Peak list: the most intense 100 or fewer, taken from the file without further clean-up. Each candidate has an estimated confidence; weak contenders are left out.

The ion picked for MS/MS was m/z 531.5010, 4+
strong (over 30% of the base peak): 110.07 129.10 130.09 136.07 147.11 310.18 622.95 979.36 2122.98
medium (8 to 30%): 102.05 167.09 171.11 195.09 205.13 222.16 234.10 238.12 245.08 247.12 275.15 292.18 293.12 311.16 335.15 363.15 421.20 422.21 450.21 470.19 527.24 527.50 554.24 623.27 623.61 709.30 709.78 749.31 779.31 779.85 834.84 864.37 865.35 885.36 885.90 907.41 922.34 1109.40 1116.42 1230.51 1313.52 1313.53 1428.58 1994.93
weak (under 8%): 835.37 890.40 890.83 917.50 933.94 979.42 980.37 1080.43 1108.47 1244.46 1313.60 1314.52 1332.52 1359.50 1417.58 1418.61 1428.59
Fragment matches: 147.11 y1, 310.18 y2, 554.24 y4, 1417.58 y12, 709.30 y12++, 834.84 y15++, 885.36 y16++, 129.10 b2++, 907.41 b17++, 130.09 y1-NH3, 421.20 y3-H2O, 527.24 parent-NH3++++, 167.09 int GH-CO, 195.09 int GH, 245.08 int ED, 450.21 int PTGGH, 102.05 immonium E, 110.07 immonium H, 136.07 immonium Y
Putative IDs:
- KKPTGGHGGGRYEEDDEYK (confidence 0.90)
Modifications: none
Chemical formula: C90H135N27O33
Theoretical neutral mass: 2121.9716 Da
Intensity explained: 47%
Cleavages seen: 7 of 18
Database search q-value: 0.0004
Stretches of unproven order: G5-H7, G8-D15, D16-E17

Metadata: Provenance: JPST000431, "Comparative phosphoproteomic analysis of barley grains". Sample details: organism: Hordeum vulgare; material: seed embryo; extract: phosphopeptide enrichment (HAMMOC). Digestion of the proteins employed trypsin. The data come from TripleTOF 5600.